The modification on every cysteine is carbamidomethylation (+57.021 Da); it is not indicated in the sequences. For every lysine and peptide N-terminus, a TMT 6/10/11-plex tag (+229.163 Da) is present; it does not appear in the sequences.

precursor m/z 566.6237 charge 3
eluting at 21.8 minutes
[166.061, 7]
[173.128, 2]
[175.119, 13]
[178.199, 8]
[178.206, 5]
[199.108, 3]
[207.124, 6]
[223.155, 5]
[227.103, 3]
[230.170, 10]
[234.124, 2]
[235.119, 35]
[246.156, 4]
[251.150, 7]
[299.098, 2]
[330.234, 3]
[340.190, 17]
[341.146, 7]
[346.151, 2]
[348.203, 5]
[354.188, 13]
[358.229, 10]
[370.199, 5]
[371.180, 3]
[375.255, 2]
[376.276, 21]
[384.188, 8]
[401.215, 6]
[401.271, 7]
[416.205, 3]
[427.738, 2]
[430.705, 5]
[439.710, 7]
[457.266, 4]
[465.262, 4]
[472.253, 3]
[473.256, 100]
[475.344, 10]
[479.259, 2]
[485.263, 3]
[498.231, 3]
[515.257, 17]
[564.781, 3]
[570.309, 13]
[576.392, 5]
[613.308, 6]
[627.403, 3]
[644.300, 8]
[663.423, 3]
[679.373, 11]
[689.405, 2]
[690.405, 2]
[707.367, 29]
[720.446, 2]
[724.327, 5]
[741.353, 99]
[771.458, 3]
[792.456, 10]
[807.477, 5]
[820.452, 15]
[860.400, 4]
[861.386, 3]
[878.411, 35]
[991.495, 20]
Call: QDPHLHPENPER
Certainty: 99%
Lower-ranked matches: nothing close
Mods: only the fixed ones; Molecular formula: C70[13C]4H113N22[15N]O23; Precursor mass error: +0.5 ppm; Bonds covered: 10 of 11; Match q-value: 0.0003; Measured neutral mass: 1696.849 Da
Assigned peaks:
[166.061, 7] (?)
[173.128, 2] (?)
[175.119, 13] (y(1)+)
[178.199, 8] (?)
[178.206, 5] (?)
[199.108, 3] (PE-CO internal)
[207.124, 6] (PH-CO internal)
[223.155, 5] (HL-CO internal)
[227.103, 3] (PE internal)
[230.170, 10] (whole tag)
[234.124, 2] (?)
[235.119, 35] (PH internal)
[246.156, 4] (?)
[251.150, 7] (HL internal)
[299.098, 2] (?)
[330.234, 3] (a(1)+)
[340.190, 17] (?)
[341.146, 7] (PEN internal)
[346.151, 2] (?)
[348.203, 5] (PHL internal)
[354.188, 13] (b(4)++)
[358.229, 10] (b(1)+)
[370.199, 5] (?)
[371.180, 3] (y(6)++)
[375.255, 2] (?)
[376.276, 21] (?)
[384.188, 8] (y(3)-NH3+)
[401.215, 6] (y(3)+)
[401.271, 7] (?)
[416.205, 3] (?)
[427.738, 2] (?)
[430.705, 5] (y(7)-H2O++)
[439.710, 7] (y(7)++)
[457.266, 4] (?)
[465.262, 4] (?)
[472.253, 3] (?)
[473.256, 100] (b(2)+)
[475.344, 10] (?)
[479.259, 2] (b(6)++)
[485.263, 3] (PHLH internal)
[498.231, 3] (y(4)-NH3+)
[515.257, 17] (y(4)+)
[564.781, 3] (y(9)++)
[570.309, 13] (b(3)+)
[576.392, 5] (?)
[613.308, 6] (y(10)++)
[627.403, 3] (?)
[644.300, 8] (y(5)+)
[663.423, 3] (?)
[679.373, 11] (a(4)+)
[689.405, 2] (?)
[690.405, 2] (?)
[707.367, 29] (b(4)+)
[720.446, 2] (?)
[724.327, 5] (y(6)-NH3+)
[741.353, 99] (y(6)+)
[771.458, 3] (?)
[792.456, 10] (a(5)+)
[807.477, 5] (?)
[820.452, 15] (b(5)+)
[860.400, 4] (y(7)-H2O+)
[861.386, 3] (y(7)-NH3+)
[878.411, 35] (y(7)+)
[991.495, 20] (y(8)+)

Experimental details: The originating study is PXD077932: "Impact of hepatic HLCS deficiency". Sample origin: Mus musculus. Experimental condition: run type: fraction series; material: liver; genotype: Hlcs floxed; time: 24 h fasted; tmt mix: eGFP-injected control and iCre-injected Hlcs liver knockout; fraction: 16. Digestion of the proteins employed trypsin. Data were collected with HCD fragmentation on Orbitrap Fusion Lumos.